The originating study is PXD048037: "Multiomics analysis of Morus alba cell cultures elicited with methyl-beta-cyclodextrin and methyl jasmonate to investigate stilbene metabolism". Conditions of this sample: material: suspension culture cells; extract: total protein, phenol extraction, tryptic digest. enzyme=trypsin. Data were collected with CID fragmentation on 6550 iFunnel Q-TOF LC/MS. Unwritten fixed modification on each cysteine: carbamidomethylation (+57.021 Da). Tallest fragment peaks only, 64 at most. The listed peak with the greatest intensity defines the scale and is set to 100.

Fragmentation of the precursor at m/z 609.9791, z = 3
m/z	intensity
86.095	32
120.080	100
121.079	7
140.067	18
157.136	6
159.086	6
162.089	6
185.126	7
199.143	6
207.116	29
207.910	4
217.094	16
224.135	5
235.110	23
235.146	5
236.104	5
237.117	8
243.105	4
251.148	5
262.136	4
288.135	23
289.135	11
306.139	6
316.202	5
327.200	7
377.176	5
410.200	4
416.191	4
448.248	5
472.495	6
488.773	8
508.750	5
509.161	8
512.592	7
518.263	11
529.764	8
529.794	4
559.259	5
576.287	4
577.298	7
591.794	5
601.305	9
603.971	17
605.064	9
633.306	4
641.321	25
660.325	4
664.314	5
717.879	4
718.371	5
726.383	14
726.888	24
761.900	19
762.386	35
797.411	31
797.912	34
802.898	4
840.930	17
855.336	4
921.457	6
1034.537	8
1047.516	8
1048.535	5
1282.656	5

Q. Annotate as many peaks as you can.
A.
mz,ion
576.29,y4
718.37,y6 +AA
1047.52,y9 +SEI
641.32,y11²⁺ +PH
726.38,y13²⁺ +GL
761.90,y14²⁺ +A
797.41,y15²⁺ +A
840.93,y16²⁺ +S
235.11,b2 +FS
306.14,b3 +A
377.18,b4 +A
559.26,y4-NH3
217.09,b2-H2O
288.14,b3-H2O
416.19,b5-H2O
207.12,a2
603.97,precursor-H2O³⁺
185.13,internal IA
86.10,imm. L/I
120.08,imm. F
726.89,y13²⁺ 13C
797.91,y15²⁺ 13C

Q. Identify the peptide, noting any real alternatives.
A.
  FSAAGLPHSEIAAQICR: 99%